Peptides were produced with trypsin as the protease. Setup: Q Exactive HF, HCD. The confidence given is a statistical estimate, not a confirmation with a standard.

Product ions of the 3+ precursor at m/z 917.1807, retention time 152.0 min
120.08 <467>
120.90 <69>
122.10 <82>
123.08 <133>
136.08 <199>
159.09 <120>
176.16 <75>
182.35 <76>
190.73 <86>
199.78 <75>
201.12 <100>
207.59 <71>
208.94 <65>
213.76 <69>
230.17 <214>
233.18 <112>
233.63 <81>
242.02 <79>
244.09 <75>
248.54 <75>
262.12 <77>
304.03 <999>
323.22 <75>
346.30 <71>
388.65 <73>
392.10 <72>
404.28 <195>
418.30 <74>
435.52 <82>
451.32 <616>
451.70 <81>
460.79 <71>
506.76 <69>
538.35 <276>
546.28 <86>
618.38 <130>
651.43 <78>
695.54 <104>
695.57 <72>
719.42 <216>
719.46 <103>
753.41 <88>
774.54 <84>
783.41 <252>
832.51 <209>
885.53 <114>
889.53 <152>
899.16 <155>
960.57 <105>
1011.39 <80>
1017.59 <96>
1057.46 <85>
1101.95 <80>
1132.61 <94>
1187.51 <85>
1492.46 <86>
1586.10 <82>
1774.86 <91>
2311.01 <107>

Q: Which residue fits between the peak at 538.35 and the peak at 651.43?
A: The residue matching the gap of 113.08 is leucine or isoleucine (L/I), residue mass 113.08.

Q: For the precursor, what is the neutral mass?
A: 2748.520 Da, obtained as 3 × (m/z − 1.00728).

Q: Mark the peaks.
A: 120.08 (imm F); 244.09 (internal AGD); 404.28 (b1); 451.32 (y1); 538.35 (y2); 618.38 (b3); 651.43 (y3); 719.42 (b4); 832.51 (b5); 885.53 (y5); 889.53 (b6); 960.57 (b7); 1017.59 (b8); 1132.61 (b9)

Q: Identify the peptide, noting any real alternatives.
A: [TMTpro]-VVDTLGAGDTFNASVIFSLSK[TMTpro]
Match confidence: near certain
Next best: none close

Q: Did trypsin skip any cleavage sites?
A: Zero.

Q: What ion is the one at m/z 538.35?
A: m/z 538.35 is labelled y2, which refers to the last 2 residues (SK), charge 1+.

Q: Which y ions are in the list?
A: y1, y2, y3 and y5.